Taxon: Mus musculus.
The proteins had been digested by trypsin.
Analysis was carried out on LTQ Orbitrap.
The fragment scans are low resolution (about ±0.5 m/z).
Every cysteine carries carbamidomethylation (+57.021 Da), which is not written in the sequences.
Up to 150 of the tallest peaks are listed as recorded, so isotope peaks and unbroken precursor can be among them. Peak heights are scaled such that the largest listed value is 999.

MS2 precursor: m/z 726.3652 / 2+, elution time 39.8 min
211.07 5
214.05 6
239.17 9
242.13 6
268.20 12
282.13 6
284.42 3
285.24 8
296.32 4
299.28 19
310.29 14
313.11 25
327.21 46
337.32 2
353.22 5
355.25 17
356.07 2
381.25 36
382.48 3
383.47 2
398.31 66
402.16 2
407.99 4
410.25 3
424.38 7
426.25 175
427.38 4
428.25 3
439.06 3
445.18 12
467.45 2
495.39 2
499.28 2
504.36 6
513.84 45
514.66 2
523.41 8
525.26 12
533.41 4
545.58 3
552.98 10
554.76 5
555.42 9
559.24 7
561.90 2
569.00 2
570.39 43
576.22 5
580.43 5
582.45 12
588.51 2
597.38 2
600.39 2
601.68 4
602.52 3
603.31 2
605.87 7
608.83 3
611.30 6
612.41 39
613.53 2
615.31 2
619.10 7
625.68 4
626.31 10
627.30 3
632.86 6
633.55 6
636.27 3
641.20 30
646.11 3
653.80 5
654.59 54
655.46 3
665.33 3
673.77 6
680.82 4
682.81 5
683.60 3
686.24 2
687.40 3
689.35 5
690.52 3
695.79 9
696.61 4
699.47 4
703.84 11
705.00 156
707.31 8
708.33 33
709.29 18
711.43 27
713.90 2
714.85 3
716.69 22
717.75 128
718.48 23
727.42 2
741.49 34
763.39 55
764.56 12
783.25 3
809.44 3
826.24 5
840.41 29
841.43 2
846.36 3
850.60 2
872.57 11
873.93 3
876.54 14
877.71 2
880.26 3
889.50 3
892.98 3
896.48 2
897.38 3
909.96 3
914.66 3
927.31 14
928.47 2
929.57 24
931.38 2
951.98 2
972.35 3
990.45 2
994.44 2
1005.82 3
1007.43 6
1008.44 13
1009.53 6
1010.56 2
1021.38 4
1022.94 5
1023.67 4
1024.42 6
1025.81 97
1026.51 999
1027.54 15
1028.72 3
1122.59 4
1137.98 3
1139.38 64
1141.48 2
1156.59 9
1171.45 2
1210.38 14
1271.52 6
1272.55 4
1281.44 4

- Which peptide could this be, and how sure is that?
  {"VAAALPGMESTQDR(+6)": 0.99}

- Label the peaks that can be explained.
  [(612.41, "y(5)"), (741.49, "y(6) +E"), (929.57, "y(8) +GM"), (1026.51, "y(9) +P"), (513.84, "y(9)^2"), (570.39, "y(10)^2 +L"), (313.11, "b(4)"), (426.25, "b(5) +L"), (711.43, "b(8) +PGM"), (840.41, "b(9) +E"), (398.31, "a(5)"), (717.75, "parent-H2O^2"), (427.38, "b(5) iso1"), (613.53, "y(5) iso1"), (841.43, "b(9) iso1"), (1027.54, "y(9) iso1")]

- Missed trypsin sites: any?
  There are none.

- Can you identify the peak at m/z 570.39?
  That's y(10)^2 at m/z 570.39, in other words the last 10 residues (LPGMESTQDR), charge 2+.

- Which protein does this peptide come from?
  Ras-related protein Rab-6A (Rab6a, P35279), residues 170 to 183.

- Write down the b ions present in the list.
  b4, b5, b8 and b9.